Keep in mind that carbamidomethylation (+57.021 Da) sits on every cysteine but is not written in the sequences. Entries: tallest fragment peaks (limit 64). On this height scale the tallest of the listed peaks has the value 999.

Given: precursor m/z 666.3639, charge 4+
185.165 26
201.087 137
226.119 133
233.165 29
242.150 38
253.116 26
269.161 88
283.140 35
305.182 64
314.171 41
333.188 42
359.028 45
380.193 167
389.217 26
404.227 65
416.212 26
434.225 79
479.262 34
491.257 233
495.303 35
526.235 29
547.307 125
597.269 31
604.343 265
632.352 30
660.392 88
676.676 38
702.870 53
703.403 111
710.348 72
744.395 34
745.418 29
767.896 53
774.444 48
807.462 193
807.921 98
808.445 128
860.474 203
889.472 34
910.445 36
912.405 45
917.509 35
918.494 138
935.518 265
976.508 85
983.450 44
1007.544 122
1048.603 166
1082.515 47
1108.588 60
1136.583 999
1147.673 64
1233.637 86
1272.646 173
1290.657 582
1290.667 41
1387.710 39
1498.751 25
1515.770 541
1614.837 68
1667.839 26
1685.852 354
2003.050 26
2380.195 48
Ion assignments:
- PQ internal, 226.119
- LQ internal, 242.150
- GPQ internal, 283.140
- y3, 305.182
- PGPQ internal, 380.193
- LQF internal, 389.217
- y4-H2O, 416.212
- y4, 434.225
- PGPQV internal, 479.262
- b5, 495.303
- y5, 547.307
- y6, 660.392
- y7, 807.462
- b15++, 807.921
- b8, 860.474
- y8-H2O, 917.509
- y8-NH3, 918.494
- y8, 935.518
- b9, 1007.544
- y9, 1048.603
- a10, 1108.588
- b10, 1136.583
- y10, 1147.673
- b11, 1233.637
- b12-H2O, 1272.646
- b12, 1290.657
- b13, 1387.710
- b14-NH3, 1498.751
- b14, 1515.770
- b15, 1614.837
- b18, 2003.050
Suggested sequence: RGPLAHLDFEPGPQVLQFILESAK, 99%
Modified residues: none
Formula: C123H192N32O34
Precursor mass error: -0.5 ppm
Intensity explained: 66%
Backbone bonds with an ion: 15 of 23
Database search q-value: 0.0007
Measured neutral mass: 2661.426 Da
Residues the ladder does not order: R1-A5, H6-D8, S22-K24

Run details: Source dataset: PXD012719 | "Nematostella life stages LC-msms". Sampled organism(s): Nematostella vectensis. Digest: trypsin. Acquired on Q Exactive. Peaks come from MaxQuant's processed lists, in which most multiply charged fragments are given as 1+.